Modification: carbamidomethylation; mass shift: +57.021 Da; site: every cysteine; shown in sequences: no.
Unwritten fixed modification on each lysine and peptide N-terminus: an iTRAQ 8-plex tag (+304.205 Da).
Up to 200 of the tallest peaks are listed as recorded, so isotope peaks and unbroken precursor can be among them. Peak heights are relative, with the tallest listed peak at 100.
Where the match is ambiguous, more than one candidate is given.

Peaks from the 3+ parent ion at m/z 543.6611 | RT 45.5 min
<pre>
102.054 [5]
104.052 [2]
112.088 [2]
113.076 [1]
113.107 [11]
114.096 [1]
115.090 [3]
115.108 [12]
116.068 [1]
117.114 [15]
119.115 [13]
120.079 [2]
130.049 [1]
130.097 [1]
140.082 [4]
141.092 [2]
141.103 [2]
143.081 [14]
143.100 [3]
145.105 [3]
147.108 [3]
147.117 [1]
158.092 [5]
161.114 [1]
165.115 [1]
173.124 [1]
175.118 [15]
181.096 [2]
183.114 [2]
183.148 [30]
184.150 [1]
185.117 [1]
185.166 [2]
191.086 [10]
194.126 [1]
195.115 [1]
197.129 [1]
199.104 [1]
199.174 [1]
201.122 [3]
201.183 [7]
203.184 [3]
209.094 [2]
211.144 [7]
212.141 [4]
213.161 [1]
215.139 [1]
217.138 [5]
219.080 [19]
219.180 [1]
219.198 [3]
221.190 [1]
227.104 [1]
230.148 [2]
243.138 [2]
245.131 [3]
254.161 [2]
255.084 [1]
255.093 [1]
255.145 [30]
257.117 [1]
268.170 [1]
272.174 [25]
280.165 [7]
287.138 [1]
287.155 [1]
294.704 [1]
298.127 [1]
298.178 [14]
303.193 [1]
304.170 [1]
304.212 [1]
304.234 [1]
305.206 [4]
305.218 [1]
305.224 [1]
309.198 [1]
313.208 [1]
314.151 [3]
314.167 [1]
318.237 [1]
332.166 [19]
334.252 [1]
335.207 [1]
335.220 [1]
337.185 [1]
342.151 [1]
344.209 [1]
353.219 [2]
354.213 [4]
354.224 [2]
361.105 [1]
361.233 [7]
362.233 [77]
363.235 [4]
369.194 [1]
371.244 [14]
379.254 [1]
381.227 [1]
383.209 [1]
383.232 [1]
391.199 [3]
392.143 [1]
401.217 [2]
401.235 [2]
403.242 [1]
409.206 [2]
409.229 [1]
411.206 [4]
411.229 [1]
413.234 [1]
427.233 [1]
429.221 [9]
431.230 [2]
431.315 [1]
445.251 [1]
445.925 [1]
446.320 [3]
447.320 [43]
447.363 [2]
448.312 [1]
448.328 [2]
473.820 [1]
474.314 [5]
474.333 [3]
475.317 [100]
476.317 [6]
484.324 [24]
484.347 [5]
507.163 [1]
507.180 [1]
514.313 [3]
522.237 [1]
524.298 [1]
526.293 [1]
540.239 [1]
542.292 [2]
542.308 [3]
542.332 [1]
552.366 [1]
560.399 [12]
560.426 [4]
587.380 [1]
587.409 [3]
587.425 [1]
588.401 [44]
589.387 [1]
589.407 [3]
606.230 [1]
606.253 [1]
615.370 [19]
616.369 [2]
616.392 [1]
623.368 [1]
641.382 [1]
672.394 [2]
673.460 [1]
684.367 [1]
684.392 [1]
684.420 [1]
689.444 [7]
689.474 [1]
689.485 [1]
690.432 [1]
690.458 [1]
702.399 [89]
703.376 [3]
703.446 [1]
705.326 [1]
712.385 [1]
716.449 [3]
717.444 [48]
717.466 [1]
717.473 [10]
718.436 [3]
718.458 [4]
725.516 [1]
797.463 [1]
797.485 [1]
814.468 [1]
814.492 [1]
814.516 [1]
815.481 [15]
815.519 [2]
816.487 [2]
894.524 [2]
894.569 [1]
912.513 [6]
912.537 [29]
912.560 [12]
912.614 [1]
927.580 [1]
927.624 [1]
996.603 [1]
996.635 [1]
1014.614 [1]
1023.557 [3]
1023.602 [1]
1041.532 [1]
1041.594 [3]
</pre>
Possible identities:
- GLIEPISMIVPR (prob. 0.99)
PTMs: only the fixed ones
Calculated mass: 1627.9638 Da
Matched intensity: 75%
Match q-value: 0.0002
Protein: Coronin (CORO2B, A0ABI7Z424)
Species: Felis catus
Neutral mass: 1627.961 Da
Identified fragments:
* 102.054 = Imm-E
* 104.052 = Imm-M
* 112.088 = Imm-R-NH3
* 113.107 = tag reporter
* 115.108 = tag reporter
* 117.114 = tag reporter
* 119.115 = tag reporter
* 158.092 = y1-NH3
* 175.118 = y1
* 183.114 = internal IS-H2O
* 183.148 = internal PI-CO
* 184.150 = internal PI-CO iso1
* 185.166 = internal IV-CO
* 191.086 = internal SM-CO
* 197.129 = internal VP
* 201.122 = internal IS
* 209.094 = internal EP-H2O
* 211.144 = internal PI
* 213.161 = internal IV
* 217.138 = internal MI-CO
* 219.080 = internal SM
* 227.104 = internal EP
* 245.131 = internal MI
* 254.161 = y2-H2O
* 255.145 = y2-NH3
* 272.174 = y2
* 280.165 = internal PIS-H2O
* 298.178 = internal PIS
* 332.166 = internal ISM
* 354.213 = y3-NH3
* 362.233 = b1
* 363.235 = b1 iso1
* 371.244 = y3
* 431.230 = internal SMIV
* 445.251 = internal ISMI
* 447.320 = a2
* 448.328 = a2 iso1
* 475.317 = b2
* 476.317 = b2 iso1
* 484.324 = y4
* 560.399 = a3
* 588.401 = b3
* 589.407 = b3 iso1
* 615.370 = y5
* 616.369 = y5 iso1
* 684.392 = y6-H2O
* 702.399 = y6
* 717.444 = b4
* 797.463 = y7-H2O
* 814.492 = b5
* 815.481 = y7
* 816.487 = y7 iso1
* 894.524 = y8-H2O
* 912.537 = y8
* 927.580 = b6
* 996.603 = b7-H2O
* 1014.614 = b7
* 1023.557 = y9-H2O
* 1041.594 = y9

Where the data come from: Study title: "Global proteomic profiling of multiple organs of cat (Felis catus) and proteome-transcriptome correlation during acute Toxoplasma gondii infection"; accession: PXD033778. The biological source of the sample is Felis catus. Sample conditions: time: 7 days post-infection. The sample was digested using trypsin. The mass spectrometer used for acquisition was TripleTOF 5600.